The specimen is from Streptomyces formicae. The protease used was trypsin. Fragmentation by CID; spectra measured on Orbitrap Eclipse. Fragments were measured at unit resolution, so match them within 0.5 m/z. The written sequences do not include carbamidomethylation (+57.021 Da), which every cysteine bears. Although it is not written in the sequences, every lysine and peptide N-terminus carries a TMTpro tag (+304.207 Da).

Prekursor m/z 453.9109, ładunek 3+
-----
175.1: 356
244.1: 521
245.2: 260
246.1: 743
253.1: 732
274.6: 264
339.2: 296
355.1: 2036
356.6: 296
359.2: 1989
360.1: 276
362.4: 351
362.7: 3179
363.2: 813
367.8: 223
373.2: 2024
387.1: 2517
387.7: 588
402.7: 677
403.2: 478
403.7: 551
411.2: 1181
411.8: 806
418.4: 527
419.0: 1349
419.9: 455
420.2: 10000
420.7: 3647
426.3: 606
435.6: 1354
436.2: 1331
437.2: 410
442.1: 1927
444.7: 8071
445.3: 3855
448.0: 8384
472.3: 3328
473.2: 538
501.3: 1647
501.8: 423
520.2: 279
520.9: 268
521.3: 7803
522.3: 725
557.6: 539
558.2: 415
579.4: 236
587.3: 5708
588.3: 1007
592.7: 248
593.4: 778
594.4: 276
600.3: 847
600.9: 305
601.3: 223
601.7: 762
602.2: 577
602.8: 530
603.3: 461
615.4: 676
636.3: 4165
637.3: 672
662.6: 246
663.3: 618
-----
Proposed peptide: TDDHDLLAR
How sure: confident
Runners-up: none
Modifications: only the fixed ones; Formula: C51[13C]7H95N15[15N]2O20; Calculated monoisotopic mass: 1358.7115 Da; Error: -0.4 ppm; Share of listed intensity explained: 65%; Cleavages seen: 7 of 8; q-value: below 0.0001; Taxon: Streptomyces formicae; Measured neutral mass: 1358.711 Da
Fragment matches: y1 +R at 175.1, y2 +A at 246.1, y3 +L at 359.2, y4 +L at 472.3, y5 +D at 587.3, y6++ +H at 362.7, y7++ +D at 420.2, b2 +TD at 521.3, b3 +D at 636.3, b4++ +H at 387.1, b5++ +D at 444.7, b6++ +L at 501.3, y7-H2O++ at 411.2, b5-H2O++ at 435.6, precursor-H2O+++ at 448.0, y3 iso1 at 360.1, y4 iso1 at 473.2, b2 iso1 at 522.3, y5 iso1 at 588.3, b3 iso1 at 637.3